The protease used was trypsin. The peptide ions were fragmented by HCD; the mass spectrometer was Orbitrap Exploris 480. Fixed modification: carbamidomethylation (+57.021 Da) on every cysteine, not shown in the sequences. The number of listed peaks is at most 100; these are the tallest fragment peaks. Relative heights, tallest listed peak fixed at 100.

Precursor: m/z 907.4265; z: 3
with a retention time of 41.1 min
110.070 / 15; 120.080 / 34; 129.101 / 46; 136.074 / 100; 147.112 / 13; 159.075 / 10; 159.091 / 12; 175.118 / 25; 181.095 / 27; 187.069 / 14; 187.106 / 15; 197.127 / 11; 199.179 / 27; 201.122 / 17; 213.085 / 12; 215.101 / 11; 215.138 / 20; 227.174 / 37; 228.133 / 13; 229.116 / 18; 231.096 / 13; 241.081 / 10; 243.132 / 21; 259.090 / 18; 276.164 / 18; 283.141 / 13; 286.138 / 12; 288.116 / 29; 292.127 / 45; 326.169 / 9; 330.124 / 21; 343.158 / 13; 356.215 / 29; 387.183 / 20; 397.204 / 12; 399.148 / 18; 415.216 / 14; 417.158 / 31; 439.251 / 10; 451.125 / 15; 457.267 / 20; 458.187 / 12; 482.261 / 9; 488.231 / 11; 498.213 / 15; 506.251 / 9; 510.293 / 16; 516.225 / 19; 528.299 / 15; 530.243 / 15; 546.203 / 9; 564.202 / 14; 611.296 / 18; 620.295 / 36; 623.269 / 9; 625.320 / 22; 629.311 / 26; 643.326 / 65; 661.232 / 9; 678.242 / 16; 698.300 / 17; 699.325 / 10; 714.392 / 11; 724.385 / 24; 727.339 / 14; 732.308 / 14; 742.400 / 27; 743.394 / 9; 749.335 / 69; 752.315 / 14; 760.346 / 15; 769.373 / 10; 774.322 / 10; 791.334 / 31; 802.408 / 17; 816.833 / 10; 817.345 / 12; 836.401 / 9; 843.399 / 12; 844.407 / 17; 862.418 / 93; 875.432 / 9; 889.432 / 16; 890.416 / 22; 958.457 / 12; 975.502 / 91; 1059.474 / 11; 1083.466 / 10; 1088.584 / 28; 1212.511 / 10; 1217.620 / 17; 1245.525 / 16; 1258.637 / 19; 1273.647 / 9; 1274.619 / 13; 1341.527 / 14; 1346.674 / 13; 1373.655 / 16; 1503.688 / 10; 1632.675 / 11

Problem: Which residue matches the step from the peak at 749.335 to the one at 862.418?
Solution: That is a gap of 113.083, so it matches leucine or isoleucine (L/I) (residue mass 113.084).

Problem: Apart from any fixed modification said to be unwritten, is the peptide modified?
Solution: Modifications to report: none.

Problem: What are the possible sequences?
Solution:
* YQYKDPYTGEEEEILIENTETR - firm

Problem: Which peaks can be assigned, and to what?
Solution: y1 at 175.118; y2 at 276.164; y4 at 506.251; y5 at 620.295; y6 at 749.335; y7 at 862.418; y8 at 975.502; y9 at 1088.584; y10 at 1217.620; y11 at 1346.674; b2 at 292.127; b8 at 1059.474; b8^2 at 530.243; b10 at 1245.525; b10^2 at 623.269; b12^2 at 752.315; b13^2 at 816.833; y6-17 at 732.308; y7-18 at 844.407; b4-18^2 at 283.141; int TGE at 288.116; int EIL at 356.215; int TGEE at 417.158; Imm-Y at 136.074